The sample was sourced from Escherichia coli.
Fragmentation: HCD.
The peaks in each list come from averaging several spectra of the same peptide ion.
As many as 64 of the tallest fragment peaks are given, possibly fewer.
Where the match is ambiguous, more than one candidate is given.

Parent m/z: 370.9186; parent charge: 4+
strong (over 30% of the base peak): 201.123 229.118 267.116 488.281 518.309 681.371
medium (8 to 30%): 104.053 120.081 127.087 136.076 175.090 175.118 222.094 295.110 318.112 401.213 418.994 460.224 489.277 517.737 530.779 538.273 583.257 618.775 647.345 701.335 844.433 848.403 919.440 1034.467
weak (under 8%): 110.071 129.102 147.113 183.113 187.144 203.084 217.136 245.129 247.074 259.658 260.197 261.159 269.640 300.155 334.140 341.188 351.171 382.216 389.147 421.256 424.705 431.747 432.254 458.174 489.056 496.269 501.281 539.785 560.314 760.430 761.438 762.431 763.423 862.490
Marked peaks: 175.118 = y1 +R | 401.213 = y3 +PE | 538.273 = y4 +H | 269.640 = y4(2+) | 701.335 = y5 +Y | 351.171 = y5(2+) | 848.403 = y6 +F | 424.705 = y6(2+) | 919.440 = y7 +A | 460.224 = y7(2+) | 1034.467 = y8 +D | 517.737 = y8(2+) | 229.118 = b2 +DL | 300.155 = b3 +A | 201.123 = a2 | 334.140 = int DAF | 104.053 = imm(M) | 110.071 = imm(H) | 120.081 = imm(F) | 136.076 = imm(Y)
Candidate peptides:
* DLAM(+15.99)DAFYHPER: 99%
Modified residues: oxidation on M4
Formula: C65H93N17O21S
Calculated mass: 1479.6453 Da
Bonds covered: 9 of 11
Protein match: Putative xanthine dehydrogenase molybdenum-binding subunit XdhA (xdhA, Q46799)
Residues: 575-586
Protein's organism: Escherichia coli